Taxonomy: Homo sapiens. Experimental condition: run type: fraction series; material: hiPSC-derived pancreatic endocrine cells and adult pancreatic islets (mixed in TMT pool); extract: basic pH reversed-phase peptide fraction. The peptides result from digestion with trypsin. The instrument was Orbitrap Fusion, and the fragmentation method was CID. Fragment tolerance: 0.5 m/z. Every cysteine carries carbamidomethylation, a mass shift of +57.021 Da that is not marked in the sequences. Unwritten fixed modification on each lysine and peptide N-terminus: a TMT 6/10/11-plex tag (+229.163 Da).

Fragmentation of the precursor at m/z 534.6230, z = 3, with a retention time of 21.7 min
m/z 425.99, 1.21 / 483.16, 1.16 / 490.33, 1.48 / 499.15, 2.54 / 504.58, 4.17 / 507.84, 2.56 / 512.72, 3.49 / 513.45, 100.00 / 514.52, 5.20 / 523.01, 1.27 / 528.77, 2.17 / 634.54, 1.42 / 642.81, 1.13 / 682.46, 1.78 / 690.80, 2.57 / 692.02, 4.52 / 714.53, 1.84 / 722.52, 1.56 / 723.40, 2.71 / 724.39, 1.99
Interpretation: QKYEM[+15.9949]LCR
Assignment confidence: fairly high
Alternative assignments: none in contention
Mods: oxidation on M5; Molecular formula: C63[13C]8H118N16[15N]2O19S2; Monoisotopic mass: 1600.8471 Da; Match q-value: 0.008; Source protein: Prolyl 4-hydroxylase subunit alpha-1 (P4HA1, P13674); Residues: 287-294; Stretches of unproven order: Q1-E4, M5-R8
Annotation: b(4)^2+ at 504.58, prec-18^3+ at 528.77